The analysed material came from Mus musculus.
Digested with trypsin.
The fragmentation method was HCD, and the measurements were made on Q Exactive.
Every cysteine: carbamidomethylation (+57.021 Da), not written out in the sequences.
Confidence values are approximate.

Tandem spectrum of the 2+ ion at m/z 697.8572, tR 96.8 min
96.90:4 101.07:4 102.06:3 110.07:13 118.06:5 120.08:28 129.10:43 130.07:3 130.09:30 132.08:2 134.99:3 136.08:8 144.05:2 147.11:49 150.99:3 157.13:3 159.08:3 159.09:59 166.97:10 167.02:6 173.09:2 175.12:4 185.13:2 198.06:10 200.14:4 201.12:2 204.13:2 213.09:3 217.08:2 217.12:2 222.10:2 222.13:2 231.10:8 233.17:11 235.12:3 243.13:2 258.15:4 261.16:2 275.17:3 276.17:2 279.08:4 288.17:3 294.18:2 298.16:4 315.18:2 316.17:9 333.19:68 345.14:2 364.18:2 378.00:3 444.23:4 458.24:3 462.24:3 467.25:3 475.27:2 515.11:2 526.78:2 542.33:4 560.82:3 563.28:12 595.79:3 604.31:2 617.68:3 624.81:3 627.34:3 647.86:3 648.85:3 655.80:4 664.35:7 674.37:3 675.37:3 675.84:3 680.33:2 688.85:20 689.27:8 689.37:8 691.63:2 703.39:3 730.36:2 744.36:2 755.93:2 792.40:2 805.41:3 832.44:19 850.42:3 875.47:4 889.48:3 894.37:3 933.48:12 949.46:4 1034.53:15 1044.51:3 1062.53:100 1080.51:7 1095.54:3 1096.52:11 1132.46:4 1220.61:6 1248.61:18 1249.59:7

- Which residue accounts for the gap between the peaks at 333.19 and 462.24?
  The gap comes to 129.05. The residue that fits is glutamate (E), residue mass 129.04.

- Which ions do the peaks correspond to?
  - 147.11: y(1) +K
- 333.19: y(2) +W
- 462.24: y(3) +E
- 563.28: y(4) +T
- 805.41: y(6) +LE
- 173.09: b(2) +AT
- 703.39: b(6)
- 832.44: b(7) +E
- 933.48: b(8) +T
- 467.25: b(8)++
- 1062.53: b(9) +E
- 1248.61: b(10) +W
- 624.81: b(10)++
- 129.10: y(1)-H2O
- 130.09: y(1)-NH3
- 315.18: y(2)-H2O
- 316.17: y(2)-NH3
- 444.23: y(3)-H2O
- 458.24: b(8)-H2O++
- 1044.51: b(9)-H2O
- 1034.53: a(9)
- 1220.61: a(10)
- 688.85: precursor-H2O++
- 213.09: internal ET-H2O
- 231.10: internal ET
- 243.13: internal LE
- 102.06: E immonium
- 120.08: F immonium
- 159.09: W immonium

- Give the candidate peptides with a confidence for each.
  ATRFNLETEWK (secure, 99%)

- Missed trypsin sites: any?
  The peptide has 1, after R3.

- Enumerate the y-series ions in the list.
  y1, y2, y3, y4 and y6.